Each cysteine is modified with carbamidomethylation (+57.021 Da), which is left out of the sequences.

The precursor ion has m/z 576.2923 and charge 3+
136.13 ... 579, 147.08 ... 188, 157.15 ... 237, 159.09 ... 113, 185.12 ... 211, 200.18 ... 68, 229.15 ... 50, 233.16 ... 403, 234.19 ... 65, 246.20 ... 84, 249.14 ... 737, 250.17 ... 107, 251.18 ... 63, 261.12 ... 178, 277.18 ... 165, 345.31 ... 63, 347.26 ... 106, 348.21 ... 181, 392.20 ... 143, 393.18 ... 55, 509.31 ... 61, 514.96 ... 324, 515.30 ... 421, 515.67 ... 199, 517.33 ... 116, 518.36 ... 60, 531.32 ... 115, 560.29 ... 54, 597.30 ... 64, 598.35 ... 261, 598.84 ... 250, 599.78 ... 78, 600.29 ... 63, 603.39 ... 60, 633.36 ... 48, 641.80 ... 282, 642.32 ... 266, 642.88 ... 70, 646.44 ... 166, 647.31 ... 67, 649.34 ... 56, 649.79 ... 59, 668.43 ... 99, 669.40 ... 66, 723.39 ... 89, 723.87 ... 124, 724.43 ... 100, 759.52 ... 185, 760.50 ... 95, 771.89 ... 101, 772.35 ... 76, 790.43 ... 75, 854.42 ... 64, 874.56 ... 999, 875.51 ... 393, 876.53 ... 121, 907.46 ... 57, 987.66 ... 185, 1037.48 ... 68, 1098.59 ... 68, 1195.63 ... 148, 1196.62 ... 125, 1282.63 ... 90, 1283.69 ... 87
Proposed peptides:
1. LAPYSPDEWHWVVK | 0.99
PTMs: none
Chemical formula: C84H115N19O21
Calculated mass: 1725.8515 Da
Precursor mass error: +2.1 ppm
Matched intensity: 32%
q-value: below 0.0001
Neutral mass: 1725.855 Da
Fragment annotation:
* 136.13 = Y immonium
* 147.08 = y1
* 157.15 = a2
* 159.09 = W immonium
* 185.12 = b2
* 229.15 = y2-NH3
* 246.20 = y2
* 345.31 = y3
* 515.30 = y12^3+
* 531.32 = y4
* 598.35 = y9^2+
* 641.80 = y10^2+
* 668.43 = y5
* 723.39 = y11^2+
* 771.89 = y12^2+
* 854.42 = y6
* 1098.59 = y8
* 1195.63 = y9
* 1282.63 = y10
* 1283.69 = y10 iso1

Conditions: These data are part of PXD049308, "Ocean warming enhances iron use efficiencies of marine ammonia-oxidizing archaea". The sample was sourced from Nitrosopumilus maritimus SCM1. Conditions of this sample: strain: SCM1; material: whole cells; medium: trace metal clean medium with 1 mM ammonia. The proteins underwent trypsin digestion. Measured on Orbitrap Fusion. Low-resolution MS/MS; allow 0.5 m/z on fragment masses.